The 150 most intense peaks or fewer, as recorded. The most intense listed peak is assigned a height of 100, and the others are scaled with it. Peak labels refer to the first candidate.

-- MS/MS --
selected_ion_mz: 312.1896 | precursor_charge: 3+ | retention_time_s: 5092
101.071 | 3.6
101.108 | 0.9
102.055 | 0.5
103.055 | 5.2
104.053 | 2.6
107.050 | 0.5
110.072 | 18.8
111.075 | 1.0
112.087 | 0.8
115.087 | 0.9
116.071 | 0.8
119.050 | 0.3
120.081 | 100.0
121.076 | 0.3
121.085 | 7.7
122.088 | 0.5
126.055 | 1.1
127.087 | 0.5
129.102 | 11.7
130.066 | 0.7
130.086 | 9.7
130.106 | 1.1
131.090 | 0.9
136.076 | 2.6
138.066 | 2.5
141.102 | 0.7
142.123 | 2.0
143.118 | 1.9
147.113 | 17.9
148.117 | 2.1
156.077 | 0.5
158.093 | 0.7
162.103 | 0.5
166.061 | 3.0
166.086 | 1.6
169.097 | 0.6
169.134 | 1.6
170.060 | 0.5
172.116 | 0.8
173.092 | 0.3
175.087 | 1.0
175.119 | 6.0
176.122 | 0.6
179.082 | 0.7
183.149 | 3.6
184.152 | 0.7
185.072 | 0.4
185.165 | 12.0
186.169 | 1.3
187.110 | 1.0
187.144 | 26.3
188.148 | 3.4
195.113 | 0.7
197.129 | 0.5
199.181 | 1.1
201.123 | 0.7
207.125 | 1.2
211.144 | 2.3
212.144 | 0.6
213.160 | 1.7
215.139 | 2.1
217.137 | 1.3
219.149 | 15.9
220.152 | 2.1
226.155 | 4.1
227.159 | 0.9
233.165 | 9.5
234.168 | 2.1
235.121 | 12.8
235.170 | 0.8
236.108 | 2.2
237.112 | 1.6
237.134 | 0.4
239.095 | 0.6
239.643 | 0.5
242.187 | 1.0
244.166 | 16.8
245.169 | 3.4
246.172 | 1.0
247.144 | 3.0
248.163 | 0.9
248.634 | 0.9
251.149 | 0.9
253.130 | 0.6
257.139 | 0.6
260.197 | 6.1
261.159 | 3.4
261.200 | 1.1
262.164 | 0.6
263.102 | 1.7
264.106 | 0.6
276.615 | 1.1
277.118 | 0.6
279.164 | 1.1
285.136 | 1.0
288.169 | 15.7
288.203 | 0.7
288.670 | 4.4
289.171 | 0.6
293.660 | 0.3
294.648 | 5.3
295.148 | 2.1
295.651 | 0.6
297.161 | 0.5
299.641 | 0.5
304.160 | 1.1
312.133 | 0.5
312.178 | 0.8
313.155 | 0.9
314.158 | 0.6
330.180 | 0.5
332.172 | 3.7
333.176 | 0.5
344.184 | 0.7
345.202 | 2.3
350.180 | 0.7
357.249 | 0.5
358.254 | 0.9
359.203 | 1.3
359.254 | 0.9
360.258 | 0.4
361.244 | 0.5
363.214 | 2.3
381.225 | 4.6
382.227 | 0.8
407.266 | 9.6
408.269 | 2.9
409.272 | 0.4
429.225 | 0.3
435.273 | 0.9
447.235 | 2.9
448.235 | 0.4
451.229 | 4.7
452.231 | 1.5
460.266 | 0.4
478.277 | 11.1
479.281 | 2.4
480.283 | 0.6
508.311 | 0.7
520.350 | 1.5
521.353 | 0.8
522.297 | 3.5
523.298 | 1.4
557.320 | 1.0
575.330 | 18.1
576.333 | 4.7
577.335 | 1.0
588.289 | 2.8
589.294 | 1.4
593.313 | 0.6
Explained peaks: immonium F = 120.08; immonium H = 110.07; y(5) = 575.33; y(1) = 147.11; y(2) = 244.17; a(2) = 219.15; y(5) 2+ = 288.17; int PH = 235.12; int VI-CO = 185.17; y(1)-H2O = 129.10; y(4) = 478.28; y(1)-NH3 = 130.09; int VIPP = 407.27; immonium F isotope = 121.09; y(5) isotope = 576.33; y(3) = 381.23; y(5) 2+ isotope = 288.67; y(2)-H2O = 226.16; int PPH = 332.17; int IP-CO = 183.15; y(2) isotope = 245.17; b(2) = 247.14; int VIPP isotope = 408.27; y(4) isotope = 479.28; int IP = 211.14; y(3)-H2O = 363.21; y(1) isotope = 148.12; a(2) isotope = 220.15; int VI = 213.16; int VI-CO isotope = 186.17; int PH-CO = 207.13; y(1)-H2O isotope = 130.11; y(2) 2nd isotope = 246.17; immonium H isotope = 111.08; y(5) 2nd isotope = 577.34; immonium K = 101.11; y(1)-NH3 isotope = 131.09; y(2)-H2O isotope = 227.16; y(3) isotope = 382.23; int IP-CO isotope = 184.15; int PP = 195.11; y(5) 2+ 2nd isotope = 289.17; y(4) 2nd isotope = 480.28; int PPH isotope = 333.18; y(4) 2+ = 239.64; immonium F 2nd isotope = 122.09; int VIPP 2nd isotope = 409.27; y(4)-H2O = 460.27; int PPHP = 429.23
Best match: FVIPPHPK
Confidence: 0.99
Modifications: none; Chemical formula: C47H71N11O9; Matched intensity: 67%; Bonds covered: 6 of 7; Organism: Homo sapiens; Neutral mass: 933.547 Da; Order taken from the database: F1-V2

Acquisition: Material from Homo sapiens was analysed. The sample: material: cell line; strain: KURAMOCHI. Digestion: trypsin. How were the ions fragmented? By HCD.